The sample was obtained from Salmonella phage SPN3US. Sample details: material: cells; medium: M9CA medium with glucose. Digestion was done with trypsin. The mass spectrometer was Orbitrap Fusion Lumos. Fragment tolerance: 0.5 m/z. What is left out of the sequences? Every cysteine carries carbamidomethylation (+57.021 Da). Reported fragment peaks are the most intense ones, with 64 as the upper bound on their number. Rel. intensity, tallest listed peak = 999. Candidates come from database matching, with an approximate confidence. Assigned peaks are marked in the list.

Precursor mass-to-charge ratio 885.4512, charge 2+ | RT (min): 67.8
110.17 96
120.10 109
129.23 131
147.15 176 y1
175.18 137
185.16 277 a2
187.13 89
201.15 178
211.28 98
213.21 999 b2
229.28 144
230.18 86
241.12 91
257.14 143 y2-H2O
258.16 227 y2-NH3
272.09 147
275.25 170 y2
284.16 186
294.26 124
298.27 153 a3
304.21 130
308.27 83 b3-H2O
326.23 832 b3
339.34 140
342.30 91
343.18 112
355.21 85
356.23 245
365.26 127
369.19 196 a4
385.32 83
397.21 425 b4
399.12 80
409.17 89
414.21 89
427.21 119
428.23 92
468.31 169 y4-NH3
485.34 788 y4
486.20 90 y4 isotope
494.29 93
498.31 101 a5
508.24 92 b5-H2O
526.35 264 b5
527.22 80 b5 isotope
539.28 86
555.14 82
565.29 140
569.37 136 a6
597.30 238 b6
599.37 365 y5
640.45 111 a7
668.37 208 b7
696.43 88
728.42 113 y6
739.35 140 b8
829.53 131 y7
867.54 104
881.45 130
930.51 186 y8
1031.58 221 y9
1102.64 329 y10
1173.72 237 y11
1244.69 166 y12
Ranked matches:
1. PDLAEAAATTTENPLQK, confident
Mods: none
Precursor mass error: +2.0 ppm
Explained intensity: 67%
Backbone bonds with an ion: 14 of 16
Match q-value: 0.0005
Neutral mass: 1768.888 Da
Cleavage: one end was not made by the enzyme
Residues whose order the peaks leave open: P1-D2, P14-L15